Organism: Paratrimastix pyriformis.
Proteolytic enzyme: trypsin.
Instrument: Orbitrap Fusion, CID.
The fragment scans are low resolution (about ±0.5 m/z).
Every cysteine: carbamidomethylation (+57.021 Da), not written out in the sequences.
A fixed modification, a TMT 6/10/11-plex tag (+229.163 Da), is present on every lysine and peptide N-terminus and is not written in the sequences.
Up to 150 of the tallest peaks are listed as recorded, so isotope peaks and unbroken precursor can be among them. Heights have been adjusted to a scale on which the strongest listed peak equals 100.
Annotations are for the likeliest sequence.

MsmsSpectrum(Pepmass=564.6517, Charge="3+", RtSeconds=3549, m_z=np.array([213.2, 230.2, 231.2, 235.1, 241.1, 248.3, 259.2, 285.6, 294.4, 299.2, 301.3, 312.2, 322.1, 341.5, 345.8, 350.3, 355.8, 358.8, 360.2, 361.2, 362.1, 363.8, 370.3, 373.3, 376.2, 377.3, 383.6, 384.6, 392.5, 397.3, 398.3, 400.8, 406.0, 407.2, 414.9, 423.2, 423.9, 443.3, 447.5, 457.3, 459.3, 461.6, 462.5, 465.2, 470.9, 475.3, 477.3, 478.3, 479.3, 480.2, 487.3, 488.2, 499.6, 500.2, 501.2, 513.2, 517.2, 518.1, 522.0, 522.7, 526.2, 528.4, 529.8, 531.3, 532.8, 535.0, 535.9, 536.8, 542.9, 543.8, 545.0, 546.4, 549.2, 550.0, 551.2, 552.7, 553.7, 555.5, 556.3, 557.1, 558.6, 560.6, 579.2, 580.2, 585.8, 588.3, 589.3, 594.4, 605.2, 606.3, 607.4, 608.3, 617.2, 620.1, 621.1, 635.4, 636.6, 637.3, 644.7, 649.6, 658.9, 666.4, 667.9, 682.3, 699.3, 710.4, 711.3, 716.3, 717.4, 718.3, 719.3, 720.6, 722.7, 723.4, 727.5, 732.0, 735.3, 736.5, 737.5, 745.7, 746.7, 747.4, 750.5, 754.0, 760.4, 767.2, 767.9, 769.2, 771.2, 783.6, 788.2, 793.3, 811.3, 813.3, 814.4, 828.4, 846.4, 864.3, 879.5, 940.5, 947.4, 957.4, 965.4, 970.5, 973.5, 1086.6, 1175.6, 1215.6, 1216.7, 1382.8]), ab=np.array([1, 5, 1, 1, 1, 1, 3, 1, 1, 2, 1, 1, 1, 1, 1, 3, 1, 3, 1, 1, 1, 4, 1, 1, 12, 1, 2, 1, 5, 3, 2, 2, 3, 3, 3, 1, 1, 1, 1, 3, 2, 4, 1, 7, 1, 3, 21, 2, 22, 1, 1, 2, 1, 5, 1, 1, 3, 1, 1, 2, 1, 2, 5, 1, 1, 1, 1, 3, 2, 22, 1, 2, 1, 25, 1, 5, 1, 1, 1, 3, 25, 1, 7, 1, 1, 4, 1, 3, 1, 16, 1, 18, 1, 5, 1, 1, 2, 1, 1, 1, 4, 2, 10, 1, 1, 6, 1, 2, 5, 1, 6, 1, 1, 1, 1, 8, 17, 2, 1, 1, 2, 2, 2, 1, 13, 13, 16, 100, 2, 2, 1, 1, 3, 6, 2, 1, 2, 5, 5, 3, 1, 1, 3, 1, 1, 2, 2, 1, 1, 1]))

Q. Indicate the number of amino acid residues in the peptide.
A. Its length is 10 residues.

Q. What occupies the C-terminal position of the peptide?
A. Lysine (K)

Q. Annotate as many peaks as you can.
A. y1 at 376.2, y2 at 477.3, y3 at 606.3, y4 at 735.3, y5 at 864.3, y6 at 965.4, y9^2 at 666.4, b2 at 517.2, b2^2 at 259.2, b5^2 at 414.9, b6^2 at 479.3, b7 at 1086.6, b7^2 at 543.8, b8^2 at 608.3, b9^2 at 658.9, y4-H2O at 717.4, y5-H2O at 846.4, b2-NH3 at 500.2, b4-NH3 at 710.4, b6-NH3 at 940.5, precursor-H2O^3 at 558.6, y1 13C at 377.3, y2 13C at 478.3, b2-NH3 13C at 501.2, b2 13C at 518.1, y3 13C at 607.4, b4-NH3 13C at 711.3, y4-H2O 13C at 718.3, y4 13C at 736.5

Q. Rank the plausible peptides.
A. MRPLTEEETK, 0.99

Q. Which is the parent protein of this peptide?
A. 60S ribosome subunit biogenesis protein NIP7 homolog (PAPYR_4302, A0ABQ8UL82), residues 1 to 10.

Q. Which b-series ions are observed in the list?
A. b2, b5, b6, b7, b8 and b9.